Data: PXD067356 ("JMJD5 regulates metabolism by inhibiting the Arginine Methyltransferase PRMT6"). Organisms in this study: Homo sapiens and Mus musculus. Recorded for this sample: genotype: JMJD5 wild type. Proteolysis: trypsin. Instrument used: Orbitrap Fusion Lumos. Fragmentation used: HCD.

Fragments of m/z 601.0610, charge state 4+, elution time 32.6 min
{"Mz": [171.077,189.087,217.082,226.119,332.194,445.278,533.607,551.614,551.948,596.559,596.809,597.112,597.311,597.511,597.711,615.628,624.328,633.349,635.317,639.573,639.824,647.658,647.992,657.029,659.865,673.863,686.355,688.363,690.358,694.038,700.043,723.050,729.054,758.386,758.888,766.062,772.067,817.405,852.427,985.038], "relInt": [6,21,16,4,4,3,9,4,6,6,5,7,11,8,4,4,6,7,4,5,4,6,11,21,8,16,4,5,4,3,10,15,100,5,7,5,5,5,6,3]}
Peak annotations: {"189.09": "a2", "217.08": "b2", "596.56": "prec-H2O++++", "596.81": "prec-NH3++++", "633.35": "y17+++", "657.03": "y18+++", "700.04": "y19+++", "729.05": "y20+++", "772.07": "y21+++", "985.04": "y18++"}
Suggested sequence: SESEATSERVLFGPHMLKPTGK, probability 60%